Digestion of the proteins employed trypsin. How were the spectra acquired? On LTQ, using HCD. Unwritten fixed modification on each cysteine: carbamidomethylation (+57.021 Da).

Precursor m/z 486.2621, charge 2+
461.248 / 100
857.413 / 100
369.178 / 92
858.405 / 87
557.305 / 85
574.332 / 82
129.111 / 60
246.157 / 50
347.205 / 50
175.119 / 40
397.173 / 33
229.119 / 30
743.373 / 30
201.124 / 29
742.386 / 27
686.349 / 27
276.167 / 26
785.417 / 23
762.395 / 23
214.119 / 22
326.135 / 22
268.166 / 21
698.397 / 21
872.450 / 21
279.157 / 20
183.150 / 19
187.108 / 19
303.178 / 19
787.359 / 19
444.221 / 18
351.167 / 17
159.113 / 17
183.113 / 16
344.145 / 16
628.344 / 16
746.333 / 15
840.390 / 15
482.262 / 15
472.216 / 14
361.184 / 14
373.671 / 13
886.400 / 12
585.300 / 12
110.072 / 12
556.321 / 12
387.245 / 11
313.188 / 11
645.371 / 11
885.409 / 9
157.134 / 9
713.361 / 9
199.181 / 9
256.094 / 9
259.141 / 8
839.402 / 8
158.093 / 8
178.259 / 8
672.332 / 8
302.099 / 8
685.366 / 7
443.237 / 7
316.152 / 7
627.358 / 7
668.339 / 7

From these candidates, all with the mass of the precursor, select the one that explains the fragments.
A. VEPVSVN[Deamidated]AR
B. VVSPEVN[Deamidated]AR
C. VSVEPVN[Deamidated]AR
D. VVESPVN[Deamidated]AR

The answer is C, VSVEPVN[Deamidated]AR. Count the b and y ions that match: 5 for A, 5 for B, 9 for C and 6 for D.

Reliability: 0.99
Fragment assignments: {"y1-NH3": 158.09, "a2": 159.11, "y1": 175.12, "b2": 187.11, "y2": 246.16, "b3-H2O": 268.17, "y5++": 279.16, "internal SVE": 316.15, "y3": 361.18, "y5": 557.31, "y6-H2O": 668.34, "y6": 686.35, "y7": 785.42, "y8": 872.45}